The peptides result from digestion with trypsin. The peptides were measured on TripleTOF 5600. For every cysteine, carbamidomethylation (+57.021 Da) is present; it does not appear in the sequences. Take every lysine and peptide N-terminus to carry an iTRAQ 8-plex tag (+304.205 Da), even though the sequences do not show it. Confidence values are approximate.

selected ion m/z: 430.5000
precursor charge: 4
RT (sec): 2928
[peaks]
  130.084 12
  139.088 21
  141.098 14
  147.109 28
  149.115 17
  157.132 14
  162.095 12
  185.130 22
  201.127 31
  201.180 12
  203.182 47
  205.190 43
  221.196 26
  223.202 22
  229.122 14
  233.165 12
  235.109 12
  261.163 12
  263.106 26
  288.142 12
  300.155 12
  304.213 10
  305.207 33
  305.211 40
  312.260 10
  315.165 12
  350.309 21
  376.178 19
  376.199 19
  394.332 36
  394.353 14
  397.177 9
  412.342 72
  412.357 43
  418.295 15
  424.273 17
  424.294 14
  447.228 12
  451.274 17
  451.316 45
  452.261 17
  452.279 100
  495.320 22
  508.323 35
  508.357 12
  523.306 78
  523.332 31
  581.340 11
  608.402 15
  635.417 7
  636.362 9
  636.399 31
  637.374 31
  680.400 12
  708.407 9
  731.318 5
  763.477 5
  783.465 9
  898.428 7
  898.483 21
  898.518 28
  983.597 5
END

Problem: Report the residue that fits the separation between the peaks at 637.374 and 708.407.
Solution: The spacing of 71.033 matches alanine (A), whose residue mass is 71.037.

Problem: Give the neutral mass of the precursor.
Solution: M = (m/z − 1.00728) × 4 = 1717.971 Da.

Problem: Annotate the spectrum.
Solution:
* 451.316 = y1
* 637.374 = y3
* 708.407 = y4
* 452.279 = b1
* 523.306 = b2
* 636.399 = b3
* 783.465 = b4
* 898.483 = b5
* 495.320 = a2
* 608.402 = a3
* 300.155 = internal DLA
* 305.211 = whole tag

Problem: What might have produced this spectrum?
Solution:
  FALFDLAEGK, probability 0.99